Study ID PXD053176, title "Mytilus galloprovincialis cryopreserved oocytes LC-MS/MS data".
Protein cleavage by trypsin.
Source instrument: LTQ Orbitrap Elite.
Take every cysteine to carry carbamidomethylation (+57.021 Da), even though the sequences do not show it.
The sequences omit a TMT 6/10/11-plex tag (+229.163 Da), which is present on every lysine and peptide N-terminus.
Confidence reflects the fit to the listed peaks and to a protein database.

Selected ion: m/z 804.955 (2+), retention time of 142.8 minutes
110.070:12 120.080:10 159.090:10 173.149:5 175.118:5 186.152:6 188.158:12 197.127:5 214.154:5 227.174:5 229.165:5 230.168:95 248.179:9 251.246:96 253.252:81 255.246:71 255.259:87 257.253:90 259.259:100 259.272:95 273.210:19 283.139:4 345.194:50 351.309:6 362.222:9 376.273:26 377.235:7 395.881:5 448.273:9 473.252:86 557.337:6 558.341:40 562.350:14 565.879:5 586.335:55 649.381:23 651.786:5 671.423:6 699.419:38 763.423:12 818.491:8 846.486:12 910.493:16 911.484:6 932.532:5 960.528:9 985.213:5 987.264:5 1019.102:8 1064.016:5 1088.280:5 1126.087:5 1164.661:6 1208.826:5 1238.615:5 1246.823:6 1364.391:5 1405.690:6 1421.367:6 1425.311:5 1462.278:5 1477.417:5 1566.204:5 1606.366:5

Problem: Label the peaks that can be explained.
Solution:
| m/z | ion |
|---|---|
| 376.273 | y1 +K |
| 562.350 | y2 +W |
| 649.381 | y3 +S |
| 763.423 | y4 +N |
| 910.493 | y5 +F |
| 345.194 | b1 +D |
| 473.252 | b2 +Q |
| 586.335 | b3 +I |
| 699.419 | b4 +L |
| 846.486 | b5 +F |
| 960.528 | b6 +N |
| 558.341 | a3 |
| 671.423 | a4 |
| 818.491 | a5 |
| 932.532 | a6 |
| 120.080 | F immonium |
| 159.090 | W immonium |
| 230.168 | whole tag |

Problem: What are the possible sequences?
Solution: DQILFNSWK
Confidence: 99%